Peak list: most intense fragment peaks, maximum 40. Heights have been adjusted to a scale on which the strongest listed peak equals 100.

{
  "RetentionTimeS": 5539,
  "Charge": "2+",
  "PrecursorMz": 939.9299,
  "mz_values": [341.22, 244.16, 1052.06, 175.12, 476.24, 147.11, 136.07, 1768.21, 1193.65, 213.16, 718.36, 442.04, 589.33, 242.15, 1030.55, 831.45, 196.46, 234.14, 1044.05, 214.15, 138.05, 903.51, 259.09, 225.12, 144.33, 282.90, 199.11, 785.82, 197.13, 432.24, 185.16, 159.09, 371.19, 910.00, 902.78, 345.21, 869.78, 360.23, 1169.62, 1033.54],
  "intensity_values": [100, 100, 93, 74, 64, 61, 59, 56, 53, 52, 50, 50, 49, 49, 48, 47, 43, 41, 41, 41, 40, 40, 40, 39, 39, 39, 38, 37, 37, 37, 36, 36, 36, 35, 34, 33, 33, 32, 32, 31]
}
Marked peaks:
m/z 147.11: y1
m/z 214.15: a2
m/z 225.12: b2-NH3
m/z 234.14: y2
m/z 242.15: b2
m/z 371.19: b3
m/z 476.24: y4
m/z 589.33: y5
m/z 718.36: y6
m/z 831.45: y7
m/z 1033.54: y9
Match: QLEEAC[Carbamidomethyl]DMALELNQSK
Probability correct: 99%
Modified residues: carbamidomethylation on C6
Mass error: -2.5 ppm
Intensity explained: 27%
Cleavages seen: 9 of 15
Protein: U4/U6 small nuclear ribonucleoprotein Prp31 (PRPF31, A0A671XIM9)
Protein positions: 199-214
Taxon: Sparus aurata
Measured neutral mass: 1877.845 Da
Residues whose order the peaks leave open: Q1-L2, E4-D7, M8-A9, N13-Q14

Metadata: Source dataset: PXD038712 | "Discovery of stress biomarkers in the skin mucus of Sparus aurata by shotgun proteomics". Species of origin: Sparus aurata. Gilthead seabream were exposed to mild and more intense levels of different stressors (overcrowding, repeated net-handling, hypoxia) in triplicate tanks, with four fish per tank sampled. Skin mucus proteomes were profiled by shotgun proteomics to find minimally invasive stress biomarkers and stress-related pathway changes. Conditions of this sample: material: skin mucus; treatment: hypoxia. Protease for the digest: trypsin. The measurements were made on Q Exactive.